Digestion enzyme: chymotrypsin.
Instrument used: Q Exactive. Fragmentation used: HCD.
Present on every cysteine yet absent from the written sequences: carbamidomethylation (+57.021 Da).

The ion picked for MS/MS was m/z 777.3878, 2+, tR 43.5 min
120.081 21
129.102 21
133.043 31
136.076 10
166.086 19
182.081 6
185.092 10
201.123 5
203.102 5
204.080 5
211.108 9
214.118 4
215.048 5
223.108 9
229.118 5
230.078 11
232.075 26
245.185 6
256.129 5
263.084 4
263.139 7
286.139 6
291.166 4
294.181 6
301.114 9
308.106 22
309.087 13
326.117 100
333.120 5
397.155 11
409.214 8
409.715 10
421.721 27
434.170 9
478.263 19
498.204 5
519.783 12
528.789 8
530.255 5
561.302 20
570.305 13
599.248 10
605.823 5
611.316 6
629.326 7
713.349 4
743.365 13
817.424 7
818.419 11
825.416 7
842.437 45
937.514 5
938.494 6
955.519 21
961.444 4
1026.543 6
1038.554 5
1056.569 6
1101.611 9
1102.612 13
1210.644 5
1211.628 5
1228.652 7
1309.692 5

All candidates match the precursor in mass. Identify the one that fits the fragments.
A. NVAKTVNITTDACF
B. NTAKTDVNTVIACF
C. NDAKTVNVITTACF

(C)
Matching the b and y ions to the spectrum gives 5 for A, 4 for B and 17 for C.

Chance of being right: 99%
Peak labels: {"120.081": "F immonium", "133.043": "C(cam) immonium", "166.086": "y1+", "185.092": "internal TT-H2O", "201.123": "internal TV", "203.102": "internal TT", "204.080": "internal AC-CO", "214.118": "internal VN", "230.078": "b2+", "232.075": "internal AC", "301.114": "b3+", "308.106": "y2-H2O+", "326.117": "y2+", "333.120": "internal TAC", "397.155": "y3+", "421.721": "b8++", "434.170": "internal TTAC", "478.263": "b9++", "498.204": "y4+", "519.783": "b10-H2O++", "528.789": "b10++", "530.255": "b5+", "570.305": "b11-H2O++", "599.248": "y5+", "605.823": "b12-H2O++", "611.316": "b6-H2O+", "629.326": "b6+", "743.365": "b7+", "825.416": "b8-NH3+", "842.437": "b8+", "937.514": "b9-H2O+", "938.494": "b9-NH3+", "955.519": "b9+", "1038.554": "b10-H2O+", "1056.569": "b10+", "1210.644": "b12-H2O+", "1211.628": "b12-NH3+", "1228.652": "b12+"}